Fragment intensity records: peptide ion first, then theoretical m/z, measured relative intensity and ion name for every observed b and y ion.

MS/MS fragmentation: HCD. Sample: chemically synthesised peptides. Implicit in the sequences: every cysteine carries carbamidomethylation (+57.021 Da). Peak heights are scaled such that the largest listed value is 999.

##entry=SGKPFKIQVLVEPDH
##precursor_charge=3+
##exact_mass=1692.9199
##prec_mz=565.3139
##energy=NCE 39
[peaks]
145.061: 40 "b2"; 156.077: 989 "y1";
271.104: 230 "y2"; 273.156: 60 "b3";
368.156: 999 "y3"; 379.732: 10 "b7^2+";
493.295: 10 "b9^2+"; 497.199: 120 "y4";
517.277: 70 "b5"; 589.332: 20 "y10^2+";
596.267: 100 "y5"; 645.372: 40 "b6";
709.352: 100 "y6"; 711.393: 20 "y12^2+";
758.456: 20 "b7"; 808.420: 50 "y7";
886.515: 20 "b8"; 936.479: 30 "y8";
985.583: 10 "b9"; 1049.563: 30 "y9";
1177.658: 20 "y10"

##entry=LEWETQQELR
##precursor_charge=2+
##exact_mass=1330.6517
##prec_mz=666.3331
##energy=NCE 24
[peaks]
175.119: 110 "y1"; 243.134: 470 "b2";
288.203: 110 "y2"; 387.709: 10 "y6^2+";
417.246: 110 "y3"; 429.213: 140 "b3";
545.270: 999 "y8^2+"; 558.256: 130 "b4";
609.791: 60 "y9^2+"; 659.304: 30 "b5";
673.363: 230 "y5"; 774.410: 629 "y6";
787.362: 30 "b6"; 903.453: 470 "y7";
915.421: 30 "b7"; 1044.463: 20 "b8";
1089.532: 699 "y8"; 1157.547: 20 "b9";
1218.575: 50 "y9"

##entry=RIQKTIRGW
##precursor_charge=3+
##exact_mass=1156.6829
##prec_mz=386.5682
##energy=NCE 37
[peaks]
199.629: 10 "b3^2+"; 205.097: 70 "y1";
262.119: 120 "y2"; 266.156: 10 "y4^2+";
270.192: 999 "b2"; 314.200: 80 "b5^2+";
398.251: 539 "b3"; 418.220: 440 "y3";
448.793: 10 "b7^2+"; 477.304: 30 "b8^2+";
526.346: 290 "b4"; 531.304: 849 "y4";
632.352: 779 "y5"; 760.446: 100 "y6"

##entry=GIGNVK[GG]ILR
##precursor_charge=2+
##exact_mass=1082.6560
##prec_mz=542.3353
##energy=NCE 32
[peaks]
171.113: 180 "b2"; 175.119: 170 "y1";
228.134: 50 "b3"; 288.203: 180 "y2";
322.216: 10 "y4^2+"; 342.177: 40 "b4";
371.750: 90 "y5^2+"; 401.287: 260 "y3";
428.772: 60 "y6^2+"; 441.246: 40 "b5";
457.283: 120 "y7^2+"; 513.825: 30 "y8^2+";
643.425: 599 "y4"; 683.383: 20 "b6";
742.493: 270 "y5"; 796.468: 20 "b7";
856.536: 130 "y6"; 909.552: 10 "b8";
913.558: 999 "y7"